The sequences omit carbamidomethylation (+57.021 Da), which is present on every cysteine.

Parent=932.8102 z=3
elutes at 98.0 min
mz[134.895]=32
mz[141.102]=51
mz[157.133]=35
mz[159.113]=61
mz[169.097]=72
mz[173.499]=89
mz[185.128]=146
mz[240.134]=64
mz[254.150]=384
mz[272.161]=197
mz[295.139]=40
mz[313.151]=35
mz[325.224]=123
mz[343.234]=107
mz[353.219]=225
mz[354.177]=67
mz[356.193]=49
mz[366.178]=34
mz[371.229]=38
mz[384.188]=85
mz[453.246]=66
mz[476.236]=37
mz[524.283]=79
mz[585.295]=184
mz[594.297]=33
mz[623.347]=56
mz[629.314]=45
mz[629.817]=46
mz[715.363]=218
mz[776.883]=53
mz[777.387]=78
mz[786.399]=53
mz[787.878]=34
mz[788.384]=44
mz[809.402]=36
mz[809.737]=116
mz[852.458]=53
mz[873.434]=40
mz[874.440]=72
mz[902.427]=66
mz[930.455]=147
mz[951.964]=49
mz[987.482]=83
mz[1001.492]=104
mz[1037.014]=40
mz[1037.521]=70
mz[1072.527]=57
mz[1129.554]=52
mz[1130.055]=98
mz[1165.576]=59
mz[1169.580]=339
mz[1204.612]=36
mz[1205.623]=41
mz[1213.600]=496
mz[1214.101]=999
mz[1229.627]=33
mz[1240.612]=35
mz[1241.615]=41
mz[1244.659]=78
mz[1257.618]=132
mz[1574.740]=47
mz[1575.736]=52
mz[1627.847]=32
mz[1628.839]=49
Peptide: no confident match

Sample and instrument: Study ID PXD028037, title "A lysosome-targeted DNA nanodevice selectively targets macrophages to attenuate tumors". The sample under study is from Mus musculus. Digestion enzyme: trypsin. How were the spectra acquired? On Orbitrap Fusion Lumos, using HCD.